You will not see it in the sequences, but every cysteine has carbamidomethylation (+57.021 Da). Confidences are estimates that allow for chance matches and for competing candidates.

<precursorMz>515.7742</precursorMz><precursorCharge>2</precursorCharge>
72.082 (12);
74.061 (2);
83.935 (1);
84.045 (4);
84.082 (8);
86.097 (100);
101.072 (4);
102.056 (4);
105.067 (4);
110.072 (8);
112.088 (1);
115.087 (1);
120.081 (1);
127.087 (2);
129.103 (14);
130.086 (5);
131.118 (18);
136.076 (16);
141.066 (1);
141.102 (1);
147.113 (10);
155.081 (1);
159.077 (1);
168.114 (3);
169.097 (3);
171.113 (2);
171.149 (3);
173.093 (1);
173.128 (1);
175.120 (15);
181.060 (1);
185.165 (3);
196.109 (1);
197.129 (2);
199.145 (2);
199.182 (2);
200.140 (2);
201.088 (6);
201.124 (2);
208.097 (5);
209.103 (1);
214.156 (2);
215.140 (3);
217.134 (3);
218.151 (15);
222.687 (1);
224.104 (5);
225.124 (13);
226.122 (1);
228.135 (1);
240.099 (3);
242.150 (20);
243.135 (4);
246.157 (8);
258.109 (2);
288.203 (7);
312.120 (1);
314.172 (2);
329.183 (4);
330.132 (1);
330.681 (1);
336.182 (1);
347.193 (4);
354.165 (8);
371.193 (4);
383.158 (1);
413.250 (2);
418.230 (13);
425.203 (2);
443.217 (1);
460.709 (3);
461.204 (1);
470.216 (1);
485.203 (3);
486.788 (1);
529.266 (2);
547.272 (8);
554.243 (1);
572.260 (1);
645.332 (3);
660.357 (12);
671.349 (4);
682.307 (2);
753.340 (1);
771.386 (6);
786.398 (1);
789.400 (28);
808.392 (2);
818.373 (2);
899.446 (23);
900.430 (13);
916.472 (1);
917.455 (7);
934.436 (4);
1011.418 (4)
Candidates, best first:
#1 IQELEAEAK	99%
Modifications: none | Chemical formula: C44H75N11O17 | Calculated mass: 1029.5342 Da | Precursor mass error: -0.4 ppm | Cleavages seen: 8 of 8 | Source protein: Uncharacterized protein (SMACR_03465, A0A8S8ZXP4) | Residues: 650-658 | Order taken from the database: none
Fragment ions: 84.045 is E-H2O immonium; 84.082 is K-NH3 immonium; 86.097 is L/I immonium; 101.072 is Q immonium; 102.056 is E immonium; 129.103 is y1-H2O; 130.086 is y1-NH3; 147.113 is y1; 173.093 is int(EA-CO); 200.140 is y2-H2O; 201.088 is int(EA); 201.124 is y2-NH3; 214.156 is a2; 215.140 is int(EL-CO); 218.151 is y2; 225.124 is b2-NH3; 240.099 is int(QE-H2O); 242.150 is b2; 243.135 is int(EL); 258.109 is int(QE); 312.120 is int(EAE-H2O); 314.172 is int(LEA); 329.183 is y3-H2O; 330.132 is int(EAE); 330.681 is y6++; 347.193 is y3; 354.165 is b3-NH3; 371.193 is b3; 418.230 is y4; 443.217 is int(ELEA); 529.266 is y5-H2O; 547.272 is y5; 660.357 is y6; 771.386 is y7-H2O; 789.400 is y7; 899.446 is y8-H2O; 900.430 is y8-NH3; 917.455 is y8

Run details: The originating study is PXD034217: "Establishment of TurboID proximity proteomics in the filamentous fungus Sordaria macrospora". Sample: Sordaria macrospora. Proteolysis: trypsin. Analysis was carried out on Q Exactive HF. The peak lists were processed by MaxQuant, which moves fragments of known charge to their 1+ m/z.